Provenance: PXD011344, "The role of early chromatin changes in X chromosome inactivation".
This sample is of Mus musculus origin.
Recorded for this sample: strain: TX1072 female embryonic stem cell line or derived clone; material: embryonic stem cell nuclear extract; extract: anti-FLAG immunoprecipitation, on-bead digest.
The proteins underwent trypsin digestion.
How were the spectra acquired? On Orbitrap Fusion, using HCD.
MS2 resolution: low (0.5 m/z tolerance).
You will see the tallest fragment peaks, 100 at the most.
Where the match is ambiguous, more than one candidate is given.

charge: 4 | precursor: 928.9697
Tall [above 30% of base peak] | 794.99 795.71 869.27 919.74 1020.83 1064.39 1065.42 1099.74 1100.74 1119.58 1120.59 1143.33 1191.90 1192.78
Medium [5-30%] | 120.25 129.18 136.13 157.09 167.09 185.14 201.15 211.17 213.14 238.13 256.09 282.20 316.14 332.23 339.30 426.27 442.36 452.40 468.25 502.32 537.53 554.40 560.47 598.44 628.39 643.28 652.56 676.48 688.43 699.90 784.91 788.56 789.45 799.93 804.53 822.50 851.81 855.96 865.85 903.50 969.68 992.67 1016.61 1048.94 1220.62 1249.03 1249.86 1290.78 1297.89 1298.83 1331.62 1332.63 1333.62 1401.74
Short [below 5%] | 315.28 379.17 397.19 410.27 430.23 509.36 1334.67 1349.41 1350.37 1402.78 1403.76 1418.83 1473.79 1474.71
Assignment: KSPLQYADICPDPSASCVTGFNQILLESHRPVQV 99%
Modifications: none; Chemical formula: C163H258N44O51S2; Calculated monoisotopic mass: 3711.8389 Da; Error: +2.9 ppm; Matched intensity: 60%; Bond coverage: 20 of 33; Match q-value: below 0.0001; From protein: Unconventional myosin-XIX (Myo19, Q5SV80); Protein positions: 930-963; Organism: Mus musculus; Neutral mass: 3711.850 Da
Fragment matches: 442.36 is y4, 598.44 is y5, 822.50 is y7, 1290.78 is y11, 1418.83 is y12, 869.27 is y15^2, 919.74 is y16^2, 1020.83 is y18^2, 1064.39 is y19^2, 1099.74 is y20^2, 1143.33 is y21^2, 1191.90 is y22^2, 794.99 is y22^3, 1249.03 is y23^2, 1297.89 is y24^2, 865.85 is y24^3, 1349.41 is y25^2, 157.09 is b3^2, 426.27 is b4, 554.40 is b5, 788.56 is b7, 903.50 is b8, 452.40 is b8^2, 1016.61 is b9, 1119.58 is b10, 560.47 is b10^2, 1331.62 is b12, 804.53 is y7-18, 1401.74 is y12-17, 120.25 is imm. F, 136.13 is imm. Y, 1120.59 is b10 M+1, 1332.63 is b12 M+1, 1402.78 is y12-17 M+1